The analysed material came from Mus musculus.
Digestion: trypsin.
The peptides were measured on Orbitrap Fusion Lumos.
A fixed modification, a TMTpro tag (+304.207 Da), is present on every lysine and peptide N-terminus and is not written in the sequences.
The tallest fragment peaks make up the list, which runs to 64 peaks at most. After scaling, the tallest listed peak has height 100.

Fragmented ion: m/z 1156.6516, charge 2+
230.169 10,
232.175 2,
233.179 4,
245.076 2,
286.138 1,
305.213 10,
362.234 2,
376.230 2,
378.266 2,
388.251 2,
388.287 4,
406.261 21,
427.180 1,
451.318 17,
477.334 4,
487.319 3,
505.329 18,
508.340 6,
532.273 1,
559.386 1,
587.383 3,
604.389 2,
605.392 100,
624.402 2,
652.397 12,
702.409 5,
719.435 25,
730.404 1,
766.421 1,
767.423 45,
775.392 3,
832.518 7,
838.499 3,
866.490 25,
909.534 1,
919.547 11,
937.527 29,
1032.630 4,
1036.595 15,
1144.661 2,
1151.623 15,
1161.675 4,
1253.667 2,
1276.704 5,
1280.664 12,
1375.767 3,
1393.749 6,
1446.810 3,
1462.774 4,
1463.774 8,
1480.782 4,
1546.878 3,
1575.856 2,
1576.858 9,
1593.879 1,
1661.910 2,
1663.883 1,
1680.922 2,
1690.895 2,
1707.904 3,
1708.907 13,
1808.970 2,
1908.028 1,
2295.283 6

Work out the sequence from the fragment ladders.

The 2+ precursor at m/z 1156.6516 corresponds to a neutral mass of 2311.289 Da.

We read the y series from the C-terminus, starting from water plus a proton (19.018):
y1 451.318: +432.300 = K(+304.21)
y2 508.340: +57.022 = G
y3 605.392: +97.052 = P
y4 719.435: +114.043 = N
y5 832.518: +113.083 = L/I
y6 919.547: +87.029 = S
y7 1032.630: +113.083 = L/I
y8 1161.675: +129.045 = E
y9 1276.704: +115.029 = D
y10 1375.767: +99.063 = V
y11 1446.810: +71.043 = A
Last y -> MH+ (whole peptide): 865.49 = an unassigned stretch

b ions: N-terminus first, starting mass one proton (1.007):
b1 406.261: +405.254 = T with the terminal +304.21
b2 505.329: +99.068 = V
b3 652.397: +147.068 = F
b4 767.423: +115.026 = D
b5 866.490: +99.067 = V
b6 937.527: +71.037 = A
b7 1036.595: +99.068 = V
b8 1151.623: +115.028 = D
b9 1280.664: +129.041 = E
b10 1393.749: +113.085 = L/I
b11 1480.782: +87.033 = S
b13 1707.904: +227.122 = a gap consistent with A + R, or L/I + N, or Q + V
Subtracting water and the last b ion from MH+: 586.38 = an unassigned stretch

Peptide: TVFDVAVDELSLNPGK | calculated mass: 2311.292 Da. The ladders do not distinguish L from I.

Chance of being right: 99%
Annotation:
- int(DE), 245.076
- int(DVA), 286.138
- whole tag, 305.213
- a1, 378.266
- b1, 406.261
- y1, 451.318
- a2, 477.334
- b2-H2O, 487.319
- b2, 505.329
- y2, 508.340
- y3-H2O, 587.383
- y3, 605.392
- a3, 624.402
- b3, 652.397
- y4-NH3, 702.409
- y4, 719.435
- b4, 767.423
- y5, 832.518
- a5, 838.499
- b5, 866.490
- a6, 909.534
- y6, 919.547
- b6, 937.527
- y7, 1032.630
- b7, 1036.595
- b8, 1151.623
- y8, 1161.675
- y9, 1276.704
- b9, 1280.664
- y10, 1375.767
- b10, 1393.749
- y11, 1446.810
- b11-H2O, 1462.774
- b11, 1480.782
- b12-H2O, 1575.856
- b13, 1707.904